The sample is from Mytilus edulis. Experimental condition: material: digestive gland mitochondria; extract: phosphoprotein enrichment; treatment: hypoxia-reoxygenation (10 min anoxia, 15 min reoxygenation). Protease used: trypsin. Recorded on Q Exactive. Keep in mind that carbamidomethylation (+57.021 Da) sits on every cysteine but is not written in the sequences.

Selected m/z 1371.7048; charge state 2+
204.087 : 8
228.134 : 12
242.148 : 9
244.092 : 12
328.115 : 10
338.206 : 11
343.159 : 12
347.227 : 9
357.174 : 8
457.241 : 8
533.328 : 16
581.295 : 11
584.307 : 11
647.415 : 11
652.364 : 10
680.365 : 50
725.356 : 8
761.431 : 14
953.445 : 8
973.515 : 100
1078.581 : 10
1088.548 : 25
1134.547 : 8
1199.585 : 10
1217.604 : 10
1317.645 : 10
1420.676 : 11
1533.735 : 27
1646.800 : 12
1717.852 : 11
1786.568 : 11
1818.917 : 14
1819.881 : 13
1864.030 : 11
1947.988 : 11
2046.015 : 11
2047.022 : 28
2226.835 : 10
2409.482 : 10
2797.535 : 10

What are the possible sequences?
QLIDQVVQTALSETQDPDDISVTVK
Estimated confidence: very strong, 99%
Not ruled out: nothing close

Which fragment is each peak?
228.13: QV internal
242.15: b2
244.09: DQ internal
338.21: b3-17
343.16: DQV internal
347.23: y3
357.17: IDQ internal
533.33: y5
581.30: b5-17
680.37: b6-17
761.43: y7
973.52: y9
1078.58: b10-18
1088.55: y10
1199.59: y11-17
1317.65: y12
1533.74: y14
1646.80: y15
1717.85: y16
1818.92: y17
2046.02: y19

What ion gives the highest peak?
What appears at m/z 973.515 is y9, namely the last 9 residues (PDDISVTVK), charge 1+.

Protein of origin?
Clathrin heavy chain (MEDL_5852, A0A8S3Q3R5), residues 975 to 999.

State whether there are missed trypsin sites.
It has none.